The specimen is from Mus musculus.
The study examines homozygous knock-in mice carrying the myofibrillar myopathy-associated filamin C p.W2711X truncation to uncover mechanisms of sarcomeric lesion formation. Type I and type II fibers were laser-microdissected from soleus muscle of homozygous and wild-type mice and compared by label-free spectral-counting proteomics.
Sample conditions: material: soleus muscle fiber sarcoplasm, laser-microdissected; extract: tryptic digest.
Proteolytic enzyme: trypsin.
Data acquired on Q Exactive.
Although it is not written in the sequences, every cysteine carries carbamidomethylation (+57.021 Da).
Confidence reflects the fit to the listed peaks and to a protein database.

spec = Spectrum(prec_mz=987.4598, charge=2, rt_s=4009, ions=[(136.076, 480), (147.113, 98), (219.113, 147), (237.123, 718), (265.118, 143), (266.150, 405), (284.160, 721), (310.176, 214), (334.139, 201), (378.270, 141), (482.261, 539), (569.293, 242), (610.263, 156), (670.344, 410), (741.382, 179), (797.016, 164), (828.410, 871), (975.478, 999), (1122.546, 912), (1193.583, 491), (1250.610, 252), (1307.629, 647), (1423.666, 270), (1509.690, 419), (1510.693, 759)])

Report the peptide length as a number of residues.
Residue count: 19.

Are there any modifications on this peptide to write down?
The answer is no.

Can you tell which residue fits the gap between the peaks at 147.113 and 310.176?
The peaks are 163.063 apart, matching tyrosine (Y) with residue mass 163.063.

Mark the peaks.
- 147.113: y_1
- 310.176: y_2
- 482.261: y_4
- 569.293: y_5
- 670.344: y_6
- 741.382: y_7
- 828.410: y_8
- 975.478: y_9
- 1122.546: y_10
- 1193.583: y_11
- 1250.610: y_12
- 1307.629: y_13
- 1509.690: y_15
- 284.160: b_3-H2O
- 219.113: internal-AF
- 237.123: internal-TY-CO
- 265.118: internal-TY
- 136.076: imm. Y
- 1510.693: y_15 M+1

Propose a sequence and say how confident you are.
LSTYSDGGAFFSATSTAYK
Estimated probability: 0.99